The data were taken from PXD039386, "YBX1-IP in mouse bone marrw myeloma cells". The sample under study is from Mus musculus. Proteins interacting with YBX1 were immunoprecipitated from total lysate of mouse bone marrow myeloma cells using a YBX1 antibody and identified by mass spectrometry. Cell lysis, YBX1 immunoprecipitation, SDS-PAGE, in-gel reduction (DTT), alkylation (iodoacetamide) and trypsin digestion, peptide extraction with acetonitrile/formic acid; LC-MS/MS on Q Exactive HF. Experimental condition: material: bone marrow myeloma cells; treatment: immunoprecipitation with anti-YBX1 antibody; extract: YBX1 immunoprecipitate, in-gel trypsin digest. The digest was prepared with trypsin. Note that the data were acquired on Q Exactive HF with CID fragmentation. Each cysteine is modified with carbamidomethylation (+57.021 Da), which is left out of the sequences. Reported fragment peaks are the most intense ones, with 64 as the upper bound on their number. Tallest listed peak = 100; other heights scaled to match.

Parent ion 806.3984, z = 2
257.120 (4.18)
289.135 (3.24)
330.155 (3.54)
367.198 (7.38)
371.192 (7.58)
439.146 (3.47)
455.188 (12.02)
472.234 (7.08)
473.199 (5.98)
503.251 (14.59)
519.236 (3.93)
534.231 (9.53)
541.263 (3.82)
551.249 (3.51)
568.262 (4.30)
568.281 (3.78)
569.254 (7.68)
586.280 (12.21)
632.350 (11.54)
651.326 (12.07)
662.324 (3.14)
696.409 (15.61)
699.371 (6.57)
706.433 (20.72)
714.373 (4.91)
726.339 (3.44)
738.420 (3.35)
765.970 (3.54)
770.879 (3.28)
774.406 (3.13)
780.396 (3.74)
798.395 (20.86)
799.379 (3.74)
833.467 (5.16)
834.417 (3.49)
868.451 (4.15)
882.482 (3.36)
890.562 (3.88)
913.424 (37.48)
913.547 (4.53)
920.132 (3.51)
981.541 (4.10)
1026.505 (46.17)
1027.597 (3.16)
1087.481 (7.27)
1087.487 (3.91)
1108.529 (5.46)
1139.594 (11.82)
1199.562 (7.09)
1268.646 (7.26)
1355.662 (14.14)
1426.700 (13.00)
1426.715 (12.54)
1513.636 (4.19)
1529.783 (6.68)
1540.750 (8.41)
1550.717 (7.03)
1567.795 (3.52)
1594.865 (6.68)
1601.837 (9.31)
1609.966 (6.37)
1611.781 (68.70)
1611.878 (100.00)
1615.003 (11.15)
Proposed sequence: ANASEILDFFHGYK [firm]
Chemical formula: C75H106N18O22; Calculated mass: 1610.7729 Da; Precursor error: +5.8 ppm; Explained intensity: 46%; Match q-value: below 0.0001; Order not fixed by the main ion series: G12-K14
Annotated peaks: 257.120 (b(3)), 367.198 (y(3)), 455.188 (b(5)-H2O), 473.199 (b(5)), 568.281 (b(6)-H2O), 569.254 (b(6)-NH3), 586.280 (b(6)), 651.326 (y(5)), 699.371 (b(7)), 770.879 (y(13)++), 798.395 (y(6)), 913.424 (y(7)), 1026.505 (y(8)), 1108.529 (b(10)), 1139.594 (y(9)), 1268.646 (y(10)), 1355.662 (y(11)), 1426.700 (y(12)), 1540.750 (y(13)), 1611.781 (p)